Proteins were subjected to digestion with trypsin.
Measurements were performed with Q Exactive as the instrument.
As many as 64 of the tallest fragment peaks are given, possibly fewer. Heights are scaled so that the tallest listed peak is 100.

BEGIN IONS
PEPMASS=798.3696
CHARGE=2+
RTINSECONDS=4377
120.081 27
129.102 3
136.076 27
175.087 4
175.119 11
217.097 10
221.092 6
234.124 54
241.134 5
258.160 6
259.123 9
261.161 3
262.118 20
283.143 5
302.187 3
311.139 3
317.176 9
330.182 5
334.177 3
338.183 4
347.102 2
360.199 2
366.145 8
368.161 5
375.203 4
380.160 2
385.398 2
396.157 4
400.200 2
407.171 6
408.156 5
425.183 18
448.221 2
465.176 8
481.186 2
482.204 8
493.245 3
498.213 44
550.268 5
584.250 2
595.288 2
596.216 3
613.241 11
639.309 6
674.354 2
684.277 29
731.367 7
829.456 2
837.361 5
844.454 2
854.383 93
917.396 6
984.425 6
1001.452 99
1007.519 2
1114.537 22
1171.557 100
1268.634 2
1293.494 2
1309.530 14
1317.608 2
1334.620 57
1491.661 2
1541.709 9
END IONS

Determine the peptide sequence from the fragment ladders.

Precursor m/z = 798.3696, charge = 2+, neutral mass = 1594.725 Da.

y series, C-terminal residue first, counted from water plus a proton (19.018):
y1 175.119: +156.101 = R
y2 338.183: +163.064 = Y
y3 498.213: +160.030 = C(+57.02)
y4 613.241: +115.028 = D
y5 684.277: +71.036 = A
y7 854.383: +170.106 = a mass that would fit A + V, or G + L/I
y8 1001.452: +147.069 = F
y9 1114.537: +113.085 = L/I
y10 1171.557: +57.020 = G
y11 1334.620: +163.063 = Y
From: last y ion; to: whole peptide (MH+); difference: 261.11 = a mass that would fit F + N

Reading from the N-terminal end, the b series starts at a proton (1.007):
b2 262.118: +261.111 = a mass that would fit F + N
b3 425.183: +163.065 = Y
b4 482.204: +57.021 = G
b5 595.288: +113.084 = L/I

From these steps alone: {261.111}YGLF{170.106}ADC(cam)YR. Leu and Ile weigh the same, so both are written L.

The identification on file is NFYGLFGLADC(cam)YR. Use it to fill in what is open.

NF accounts for the 261.111 gap (calc. 261.111).
GL accounts for the 170.106 gap (calc. 170.106).
The whole peptide comes to 1594.724 Da, against 1594.725 measured.

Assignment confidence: high, 99%
Explained peaks:
y1: 175.119
y2: 338.183
y3: 498.213
y4: 613.241
y5: 684.277
y7: 854.383
y8: 1001.452
y9: 1114.537
y10: 1171.557
y11: 1334.620
b2: 262.118
b3: 425.183
b4: 482.204
b5: 595.288
y3-NH3: 481.186
y4-NH3: 596.216
y7-NH3: 837.361
y8-NH3: 984.425
b3-H2O: 407.171
b3-NH3: 408.156
b4-NH3: 465.176
a2: 234.124
internal YG: 221.092
internal LF: 261.161
internal FY-CO: 283.143
internal FY: 311.139
internal YGL: 334.177
internal ADC(cam): 347.102
internal FYG: 368.161
internal GLFG: 375.203
imm. F: 120.081
imm. Y: 136.076